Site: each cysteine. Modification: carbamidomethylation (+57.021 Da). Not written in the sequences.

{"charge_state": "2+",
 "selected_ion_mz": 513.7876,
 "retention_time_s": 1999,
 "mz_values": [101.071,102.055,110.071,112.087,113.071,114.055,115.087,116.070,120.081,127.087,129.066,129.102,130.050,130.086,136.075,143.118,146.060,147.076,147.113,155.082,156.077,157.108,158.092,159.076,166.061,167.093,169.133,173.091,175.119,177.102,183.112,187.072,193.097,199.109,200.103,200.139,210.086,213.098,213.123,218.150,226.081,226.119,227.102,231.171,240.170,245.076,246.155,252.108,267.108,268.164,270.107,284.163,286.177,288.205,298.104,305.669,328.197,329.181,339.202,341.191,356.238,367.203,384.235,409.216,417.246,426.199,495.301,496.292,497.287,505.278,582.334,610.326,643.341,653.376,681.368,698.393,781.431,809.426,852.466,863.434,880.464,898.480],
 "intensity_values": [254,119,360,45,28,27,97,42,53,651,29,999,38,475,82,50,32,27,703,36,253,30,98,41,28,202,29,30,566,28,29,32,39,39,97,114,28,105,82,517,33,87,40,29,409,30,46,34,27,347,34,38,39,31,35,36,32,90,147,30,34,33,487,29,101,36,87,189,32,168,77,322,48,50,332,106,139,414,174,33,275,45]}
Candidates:
#1 RVQPEAQAK (confident)
Molecular formula: C43H75N15O14; Monoisotopic mass: 1025.5618 Da; Error: -1.1 ppm; Bond coverage: 5 of 8; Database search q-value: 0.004; Observed mass: 1025.561 Da
Peak identities:
| m/z | ion |
|---|---|
| 101.071 | imm(Q) |
| 102.055 | imm(E) |
| 112.087 | imm(R-NH3) |
| 129.102 | y1-H2O |
| 130.086 | y1-NH3 |
| 147.113 | y1 |
| 200.139 | y2-H2O |
| 218.150 | y2 |
| 305.669 | b5++ |
| 328.197 | y3-H2O |
| 329.181 | y3-NH3 |
| 341.191 | b6++ |
| 356.238 | a3 |
| 384.235 | b3 |
| 417.246 | y4 |
| 426.199 | int QPEA |
| 505.278 | parent-NH3++ |
| 582.334 | a5 |
| 610.326 | b5 |
| 643.341 | y6 |
| 653.376 | a6 |
| 681.368 | b6 |
| 781.431 | a7 |
| 809.426 | b7 |
| 852.466 | a8 |
| 863.434 | b8-NH3 |
| 880.464 | b8 |

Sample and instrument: Species: Homo sapiens. The study evaluates tape stripping of the stratum corneum as a non-invasive way to profile the skin proteome in actinic keratosis. Tape strips from lesional and normal skin of five patients were analysed by label-free LC-MS/MS, each in two technical replicate injections. Sample conditions: material: skin stratum corneum (tape strip); clinical group: actinic keratosis lesion. Proteolysis was carried out with trypsin. The instrument in this experiment was Q Exactive; ions were fragmented by HCD.